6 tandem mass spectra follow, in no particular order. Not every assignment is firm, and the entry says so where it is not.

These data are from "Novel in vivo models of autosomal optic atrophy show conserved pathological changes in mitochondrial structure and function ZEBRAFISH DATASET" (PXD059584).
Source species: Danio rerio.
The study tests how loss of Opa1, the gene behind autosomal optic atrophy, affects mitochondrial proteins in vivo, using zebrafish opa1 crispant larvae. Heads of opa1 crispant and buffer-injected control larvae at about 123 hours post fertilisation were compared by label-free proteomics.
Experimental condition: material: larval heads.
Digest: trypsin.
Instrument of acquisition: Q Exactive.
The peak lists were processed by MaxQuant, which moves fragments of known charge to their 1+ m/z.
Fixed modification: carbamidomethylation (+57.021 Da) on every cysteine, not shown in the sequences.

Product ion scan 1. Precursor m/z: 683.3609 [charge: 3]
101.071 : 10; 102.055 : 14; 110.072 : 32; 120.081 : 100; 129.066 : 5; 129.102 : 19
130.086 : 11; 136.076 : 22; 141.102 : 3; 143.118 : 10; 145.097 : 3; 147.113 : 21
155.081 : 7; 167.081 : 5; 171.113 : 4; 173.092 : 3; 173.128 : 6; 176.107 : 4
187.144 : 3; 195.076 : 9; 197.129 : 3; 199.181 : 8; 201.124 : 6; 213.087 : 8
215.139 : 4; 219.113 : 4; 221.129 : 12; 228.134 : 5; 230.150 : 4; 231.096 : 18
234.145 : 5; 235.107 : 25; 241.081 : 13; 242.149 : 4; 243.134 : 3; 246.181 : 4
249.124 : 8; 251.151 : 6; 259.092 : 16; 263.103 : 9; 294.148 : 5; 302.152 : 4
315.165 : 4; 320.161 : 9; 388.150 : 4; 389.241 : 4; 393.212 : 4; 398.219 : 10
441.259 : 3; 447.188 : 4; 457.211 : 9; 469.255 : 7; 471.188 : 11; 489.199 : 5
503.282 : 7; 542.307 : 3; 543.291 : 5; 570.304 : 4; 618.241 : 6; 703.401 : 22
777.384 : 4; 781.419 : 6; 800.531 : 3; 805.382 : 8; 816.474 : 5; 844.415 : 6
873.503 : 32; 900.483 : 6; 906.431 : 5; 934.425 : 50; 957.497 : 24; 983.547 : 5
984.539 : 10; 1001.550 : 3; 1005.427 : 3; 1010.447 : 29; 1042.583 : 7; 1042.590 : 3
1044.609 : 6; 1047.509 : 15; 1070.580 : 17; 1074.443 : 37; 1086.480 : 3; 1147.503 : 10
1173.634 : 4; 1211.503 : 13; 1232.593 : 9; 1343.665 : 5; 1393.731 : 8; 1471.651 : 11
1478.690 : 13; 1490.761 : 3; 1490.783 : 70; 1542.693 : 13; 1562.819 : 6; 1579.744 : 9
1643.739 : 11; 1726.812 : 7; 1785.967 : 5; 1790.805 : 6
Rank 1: DFESRGIEIQGISLNLEK (confident, 99%)
Mods: none | Precursor error: +1.1 ppm | Order not shown by the fragments: D1-F2, E3-I7, S13-L14, L16-E17
Assignments: immonium Q 101.071 | immonium E 102.055 | immonium F 120.081 | y1-H2O 129.102 | y1-NH3 130.086 | y1 147.113 | a2 235.107 | b2 263.103 | int SLN 315.165 | y3 389.241 | y4 503.282 | y6 703.401 | a7 777.384 | b7 805.382 | y7 816.474 | y8 873.503 | a8 906.431 | b8 934.425 | y9-H2O 983.547 | y9-NH3 984.539 | b9 1047.509 | b11 1232.593 | y16 1785.967

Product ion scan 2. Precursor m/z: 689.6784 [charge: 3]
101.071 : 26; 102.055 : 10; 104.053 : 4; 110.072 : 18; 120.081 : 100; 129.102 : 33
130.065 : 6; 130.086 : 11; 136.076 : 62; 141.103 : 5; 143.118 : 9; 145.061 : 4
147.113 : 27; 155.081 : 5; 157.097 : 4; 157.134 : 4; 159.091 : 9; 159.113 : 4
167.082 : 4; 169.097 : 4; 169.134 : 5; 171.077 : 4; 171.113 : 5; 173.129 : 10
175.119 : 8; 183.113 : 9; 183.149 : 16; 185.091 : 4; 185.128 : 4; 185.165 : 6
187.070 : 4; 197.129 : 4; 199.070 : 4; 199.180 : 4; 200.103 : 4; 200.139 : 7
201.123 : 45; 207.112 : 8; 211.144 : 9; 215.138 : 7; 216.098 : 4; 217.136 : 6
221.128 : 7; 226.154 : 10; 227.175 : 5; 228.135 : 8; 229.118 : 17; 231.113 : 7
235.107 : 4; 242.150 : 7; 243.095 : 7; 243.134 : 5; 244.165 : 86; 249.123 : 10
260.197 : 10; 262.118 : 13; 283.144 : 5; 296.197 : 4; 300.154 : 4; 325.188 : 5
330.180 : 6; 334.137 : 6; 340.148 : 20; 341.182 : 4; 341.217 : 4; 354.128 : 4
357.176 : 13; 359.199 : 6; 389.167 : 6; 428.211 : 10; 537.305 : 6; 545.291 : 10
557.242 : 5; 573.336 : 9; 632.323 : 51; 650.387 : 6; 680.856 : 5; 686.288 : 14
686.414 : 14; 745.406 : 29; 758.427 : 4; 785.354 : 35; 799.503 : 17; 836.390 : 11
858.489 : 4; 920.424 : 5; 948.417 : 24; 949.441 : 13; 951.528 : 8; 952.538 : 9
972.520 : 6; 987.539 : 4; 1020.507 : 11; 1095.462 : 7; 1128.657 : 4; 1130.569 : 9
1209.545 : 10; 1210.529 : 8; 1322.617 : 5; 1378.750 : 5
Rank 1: AYNHAEVYFNLISSVDPK (confident, 99%)
Mods: none | Precursor error: +1.2 ppm | Order not shown by the fragments: A1-Y2, N3-A5, S14-D16
Assignments: immonium E 102.055 | immonium H 110.072 | immonium F 120.081 | y1-H2O 129.102 | y1-NH3 130.086 | immonium Y 136.076 | y1 147.113 | int IS-CO 173.129 | int IS-H2O 183.113 | int LI-CO 199.180 | int NL-CO 200.139 | int IS 201.123 | a2 207.112 | y2-H2O 226.154 | int LI 227.175 | int NL 228.135 | int EV 229.118 | b2 235.107 | y2 244.165 | int FN 262.118 | int AEV 300.154 | y3-H2O 341.182 | int NLI 341.217 | int SSVD 389.167 | y5 545.291 | b5 557.242 | y6 632.323 | b6 686.288 | y7 745.406 | b7 785.354 | y8 858.489 | a8 920.424 | b8 948.417 | y9 972.520 | b11 1322.617

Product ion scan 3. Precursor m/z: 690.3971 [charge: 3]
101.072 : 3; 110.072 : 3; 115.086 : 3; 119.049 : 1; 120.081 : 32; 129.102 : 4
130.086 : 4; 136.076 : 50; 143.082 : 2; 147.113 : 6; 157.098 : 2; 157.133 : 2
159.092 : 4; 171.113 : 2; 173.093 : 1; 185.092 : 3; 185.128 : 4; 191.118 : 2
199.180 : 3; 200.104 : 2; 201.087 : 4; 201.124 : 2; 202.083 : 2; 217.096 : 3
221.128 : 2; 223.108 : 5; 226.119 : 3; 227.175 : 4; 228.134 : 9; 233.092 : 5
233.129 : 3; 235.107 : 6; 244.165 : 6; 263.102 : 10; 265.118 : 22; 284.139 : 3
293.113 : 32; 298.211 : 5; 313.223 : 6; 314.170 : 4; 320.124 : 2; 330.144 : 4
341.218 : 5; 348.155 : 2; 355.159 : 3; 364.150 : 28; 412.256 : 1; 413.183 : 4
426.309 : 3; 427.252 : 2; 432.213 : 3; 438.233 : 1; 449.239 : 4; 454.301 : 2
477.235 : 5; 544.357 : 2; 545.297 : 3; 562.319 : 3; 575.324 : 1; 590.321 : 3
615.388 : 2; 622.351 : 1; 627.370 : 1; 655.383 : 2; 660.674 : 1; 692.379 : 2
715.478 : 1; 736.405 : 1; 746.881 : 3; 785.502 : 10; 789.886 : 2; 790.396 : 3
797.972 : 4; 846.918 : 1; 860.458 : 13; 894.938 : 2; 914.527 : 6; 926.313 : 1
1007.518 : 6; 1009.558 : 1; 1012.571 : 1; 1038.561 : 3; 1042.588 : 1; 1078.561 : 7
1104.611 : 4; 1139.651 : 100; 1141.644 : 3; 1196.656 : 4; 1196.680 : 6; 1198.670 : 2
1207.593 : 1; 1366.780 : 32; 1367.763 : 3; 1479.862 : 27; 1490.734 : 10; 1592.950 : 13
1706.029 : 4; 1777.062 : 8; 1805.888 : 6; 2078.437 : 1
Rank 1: YEALLLGGLPQEGLARAGIK (confident, 99%)
Mods: none | Precursor error: +0.7 ppm | Order not shown by the fragments: Y1-E2, G8-L9, Q11-E12, G13-L14, R16-I19
Assignments: immonium Q 101.072 | y1-H2O 129.102 | y1-NH3 130.086 | immonium Y 136.076 | y1 147.113 | int AL-CO 157.133 | int LG 171.113 | int EA-CO 173.093 | int AL 185.128 | int LL-CO 199.180 | int EA 201.087 | int PQ 226.119 | int LL 227.175 | int LGG 228.134 | a2 265.118 | b2 293.113 | int ALL 298.211 | int EAL 314.170 | int LLGG 341.218 | int PQE 355.159 | b3 364.150 | int EALL 427.252 | a4 449.239 | b4 477.235 | y5 544.357 | a5 562.319 | b5 590.321 | y6 615.388 | y13²⁺ 655.383 | y8 785.502 | b10-H2O 1009.558 | y10 1042.588 | y11 1139.651 | y14 1366.780 | y15 1479.862 | y16 1592.950 | y17 1706.029 | y18 1777.062

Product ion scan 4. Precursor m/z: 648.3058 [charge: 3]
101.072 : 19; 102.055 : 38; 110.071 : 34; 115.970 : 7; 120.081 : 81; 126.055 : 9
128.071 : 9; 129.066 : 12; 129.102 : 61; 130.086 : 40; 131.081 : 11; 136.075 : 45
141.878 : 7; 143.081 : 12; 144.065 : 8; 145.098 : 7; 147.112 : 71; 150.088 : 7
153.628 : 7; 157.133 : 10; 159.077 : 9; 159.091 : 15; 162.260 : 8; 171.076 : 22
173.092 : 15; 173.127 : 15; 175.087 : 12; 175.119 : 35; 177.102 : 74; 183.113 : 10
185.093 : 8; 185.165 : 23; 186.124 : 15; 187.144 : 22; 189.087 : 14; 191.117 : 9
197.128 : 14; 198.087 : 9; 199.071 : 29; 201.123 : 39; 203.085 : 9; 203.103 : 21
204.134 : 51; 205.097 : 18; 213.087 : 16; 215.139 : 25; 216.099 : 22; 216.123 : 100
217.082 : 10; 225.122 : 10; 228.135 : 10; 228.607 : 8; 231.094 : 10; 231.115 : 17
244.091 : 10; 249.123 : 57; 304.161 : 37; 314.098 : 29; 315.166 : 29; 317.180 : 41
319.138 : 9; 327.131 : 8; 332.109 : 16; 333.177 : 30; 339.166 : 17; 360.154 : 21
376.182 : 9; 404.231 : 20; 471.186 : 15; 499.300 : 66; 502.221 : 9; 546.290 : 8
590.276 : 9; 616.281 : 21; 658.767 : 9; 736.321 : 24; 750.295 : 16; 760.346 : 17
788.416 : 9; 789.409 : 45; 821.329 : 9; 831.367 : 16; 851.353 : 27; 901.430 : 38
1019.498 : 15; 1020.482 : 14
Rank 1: TTSSM(ox)EPTEMMREIRK (tentative, 40%); TTSSMEPTEM(ox)MREIRK (doubtful, 15%); TTSSMEPTEMM(ox)REIRK (doubtful, 15%); anything else (doubtful, 30%)
The doubt is over which residue is modified.
Assignments, taking the likeliest candidate: immonium E 102.055 | y1-H2O 129.102 | y1-NH3 130.086 | y1 147.112 | b2-H2O 185.093 | b2 203.103 | b7 750.295 | b8 851.353

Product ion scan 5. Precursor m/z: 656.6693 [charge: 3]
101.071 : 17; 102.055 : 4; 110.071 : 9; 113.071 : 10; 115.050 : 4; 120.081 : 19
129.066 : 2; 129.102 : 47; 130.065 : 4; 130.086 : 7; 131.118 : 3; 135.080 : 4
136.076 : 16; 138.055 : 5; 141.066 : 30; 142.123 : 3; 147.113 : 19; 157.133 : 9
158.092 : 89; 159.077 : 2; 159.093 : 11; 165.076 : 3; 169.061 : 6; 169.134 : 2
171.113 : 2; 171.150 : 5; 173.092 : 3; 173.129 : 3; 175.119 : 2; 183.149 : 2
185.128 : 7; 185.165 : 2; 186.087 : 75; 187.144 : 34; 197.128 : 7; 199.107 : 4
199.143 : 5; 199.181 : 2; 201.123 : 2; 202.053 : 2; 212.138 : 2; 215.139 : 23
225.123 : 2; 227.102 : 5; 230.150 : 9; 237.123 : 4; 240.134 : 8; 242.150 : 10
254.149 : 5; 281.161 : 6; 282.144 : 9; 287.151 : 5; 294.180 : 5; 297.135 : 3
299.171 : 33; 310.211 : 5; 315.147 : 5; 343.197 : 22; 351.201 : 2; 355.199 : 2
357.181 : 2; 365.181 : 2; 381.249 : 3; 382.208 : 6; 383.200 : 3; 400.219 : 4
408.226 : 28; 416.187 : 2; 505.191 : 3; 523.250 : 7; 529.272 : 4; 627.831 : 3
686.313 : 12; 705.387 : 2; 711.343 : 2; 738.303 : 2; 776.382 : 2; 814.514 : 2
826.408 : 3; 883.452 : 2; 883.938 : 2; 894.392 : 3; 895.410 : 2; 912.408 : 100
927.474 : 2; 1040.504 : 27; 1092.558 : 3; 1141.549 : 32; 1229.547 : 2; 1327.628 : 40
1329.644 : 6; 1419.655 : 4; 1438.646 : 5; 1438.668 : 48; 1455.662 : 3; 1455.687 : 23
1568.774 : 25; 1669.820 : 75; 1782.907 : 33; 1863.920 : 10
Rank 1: NAITIQWTKPEYDGGFK (confident, 99%)
Mods: none | Precursor error: +3.7 ppm | Order not shown by the fragments: P10-E11
Assignments: immonium Q 101.071 | immonium E 102.055 | int GG 115.050 | immonium F 120.081 | y1-H2O 129.102 | y1-NH3 130.086 | immonium Y 136.076 | y1 147.113 | int AI-CO 157.133 | a2 158.092 | immonium W 159.093 | b2-NH3 169.061 | int AI 185.128 | b2 186.087 | int IT-CO 187.144 | int IT-H2O 197.128 | int PE-CO 199.107 | int TK-H2O 212.138 | int IT 215.139 | int PE 227.102 | int TK 230.150 | int IQ 242.150 | b3-H2O 281.161 | b3-NH3 282.144 | int QW-CO 287.151 | y2 294.180 | b3 299.171 | int QW 315.147 | int TIQ 343.197 | y3 351.201 | int KPE 355.199 | b4-H2O 382.208 | b4 400.219 | y4 408.226 | int PEYD 505.191 | y5 523.250 | y6 686.313 | y13-NH3²⁺ 776.382 | y14-H2O²⁺ 826.408 | y8-H2O 894.392 | y8 912.408 | y16²⁺ 927.474 | y9 1040.504 | y10 1141.549 | y11 1327.628 | y12-NH3 1438.668 | y12 1455.687 | y13 1568.774 | y14 1669.820 | y15 1782.907

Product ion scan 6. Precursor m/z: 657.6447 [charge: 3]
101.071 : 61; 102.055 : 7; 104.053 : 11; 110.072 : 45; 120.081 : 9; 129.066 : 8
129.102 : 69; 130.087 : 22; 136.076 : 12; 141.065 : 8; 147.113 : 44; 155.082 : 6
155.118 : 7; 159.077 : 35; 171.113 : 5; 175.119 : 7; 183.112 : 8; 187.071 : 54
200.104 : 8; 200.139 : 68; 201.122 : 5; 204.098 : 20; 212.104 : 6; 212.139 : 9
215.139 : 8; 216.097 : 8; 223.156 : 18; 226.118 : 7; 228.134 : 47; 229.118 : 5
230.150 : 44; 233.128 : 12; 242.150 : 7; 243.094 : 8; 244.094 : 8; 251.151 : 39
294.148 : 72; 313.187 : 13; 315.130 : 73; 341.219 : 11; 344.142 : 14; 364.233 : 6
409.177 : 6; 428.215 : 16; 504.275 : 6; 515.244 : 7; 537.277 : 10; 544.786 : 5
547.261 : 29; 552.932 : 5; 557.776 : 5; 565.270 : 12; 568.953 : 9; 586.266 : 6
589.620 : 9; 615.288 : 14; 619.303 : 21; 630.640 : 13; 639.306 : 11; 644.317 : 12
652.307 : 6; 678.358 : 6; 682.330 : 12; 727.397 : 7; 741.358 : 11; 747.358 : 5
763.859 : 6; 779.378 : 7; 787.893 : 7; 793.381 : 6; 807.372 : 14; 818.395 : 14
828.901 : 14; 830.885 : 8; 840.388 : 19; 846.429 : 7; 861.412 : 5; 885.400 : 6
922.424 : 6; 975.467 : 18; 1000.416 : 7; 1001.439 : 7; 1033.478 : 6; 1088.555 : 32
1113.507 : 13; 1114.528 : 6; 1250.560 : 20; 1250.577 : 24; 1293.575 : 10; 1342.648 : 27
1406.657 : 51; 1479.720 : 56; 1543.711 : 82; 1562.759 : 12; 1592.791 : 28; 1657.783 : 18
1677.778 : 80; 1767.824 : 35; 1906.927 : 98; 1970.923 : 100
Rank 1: DAQLHLDEAVRGQEDM(ox)K (fairly confident, 90%); DAQLHLDDAVRAQEDM(ox)K (doubtful, 10%)
Different peptides fit this precursor.
Mods: oxidation on M16 | Precursor error: -2.1 ppm | Order not shown by the fragments: A9-E14
Assignments, taking the likeliest candidate: immonium Q 101.071 | immonium E 102.055 | immonium M 104.053 | immonium H 110.072 | y1-H2O 129.102 | y1-NH3 130.087 | y1 147.113 | a2 159.077 | b2 187.071 | y2-CH4SO 230.150 | y2 294.148 | int AQL 313.187 | b3 315.130 | int LHL 364.233 | y3 409.177 | b4 428.215 | a5 537.277 | b5-H2O 547.261 | b5 565.270 | y16³⁺ 619.303 | b12-H2O²⁺ 644.317 | b6 678.358 | y13-NH3²⁺ 763.859 | b7 793.381 | y14²⁺ 828.901 | b15-NH3²⁺ 830.885 | b8 922.424 | y11 1293.575 | y12 1406.657 | y13-CH4SO 1479.720 | y13 1543.711 | b14 1562.759 | b15 1677.778 | y15-NH3 1767.824 | precursor 1970.923